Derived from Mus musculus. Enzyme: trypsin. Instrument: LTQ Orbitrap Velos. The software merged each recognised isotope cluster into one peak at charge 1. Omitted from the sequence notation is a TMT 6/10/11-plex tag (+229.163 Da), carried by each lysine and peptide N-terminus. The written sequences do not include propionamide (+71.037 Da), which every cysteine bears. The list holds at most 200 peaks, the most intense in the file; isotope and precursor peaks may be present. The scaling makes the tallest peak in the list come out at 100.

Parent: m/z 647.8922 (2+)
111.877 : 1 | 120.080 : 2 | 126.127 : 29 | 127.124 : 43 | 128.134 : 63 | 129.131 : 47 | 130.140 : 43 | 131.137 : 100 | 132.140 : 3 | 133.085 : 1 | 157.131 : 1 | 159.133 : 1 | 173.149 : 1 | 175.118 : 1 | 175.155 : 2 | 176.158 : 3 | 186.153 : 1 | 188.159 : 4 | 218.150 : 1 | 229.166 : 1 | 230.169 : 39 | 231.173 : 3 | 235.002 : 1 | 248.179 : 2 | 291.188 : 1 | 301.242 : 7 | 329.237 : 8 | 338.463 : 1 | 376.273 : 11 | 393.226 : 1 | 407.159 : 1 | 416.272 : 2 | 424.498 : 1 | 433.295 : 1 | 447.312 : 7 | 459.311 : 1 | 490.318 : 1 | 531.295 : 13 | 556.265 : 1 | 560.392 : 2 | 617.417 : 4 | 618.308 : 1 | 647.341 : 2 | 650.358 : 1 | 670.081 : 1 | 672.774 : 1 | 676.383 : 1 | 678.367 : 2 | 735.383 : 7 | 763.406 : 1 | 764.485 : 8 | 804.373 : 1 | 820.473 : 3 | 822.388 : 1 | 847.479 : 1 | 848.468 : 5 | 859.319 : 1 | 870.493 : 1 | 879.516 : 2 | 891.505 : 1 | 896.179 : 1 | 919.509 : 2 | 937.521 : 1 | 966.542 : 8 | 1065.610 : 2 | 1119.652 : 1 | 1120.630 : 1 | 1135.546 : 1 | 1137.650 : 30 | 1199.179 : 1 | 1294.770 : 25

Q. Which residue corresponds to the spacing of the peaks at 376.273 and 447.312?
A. Gap: 71.039 | Match: alanine (A) | Residue mass: 71.037

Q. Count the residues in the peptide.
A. 8 residues long.

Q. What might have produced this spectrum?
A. VSDFGLAK [0.99]

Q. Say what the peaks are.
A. 376.273 is y1, 447.312 is y2, 560.392 is y3, 617.417 is y4, 764.485 is y5, 879.516 is y6, 966.542 is y7, 329.237 is b1, 416.272 is b2, 531.295 is b3, 678.367 is b4, 735.383 is b5, 848.468 is b6, 919.509 is b7, 301.242 is a1, 820.473 is a6, 891.505 is a7, 1294.770 is precursor, 120.080 is immonium F, 230.169 is cleaved tag, 126.127 is tag reporter, 127.124 is tag reporter, 128.134 is tag reporter, 129.131 is tag reporter, 130.140 is tag reporter, 131.137 is tag reporter, 132.140 is tag reporter iso1, 231.173 is cleaved tag iso1

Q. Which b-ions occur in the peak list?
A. b1, b2, b3, b4, b5, b6 and b7.

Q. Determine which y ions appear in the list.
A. y1, y2, y3, y4, y5, y6 and y7.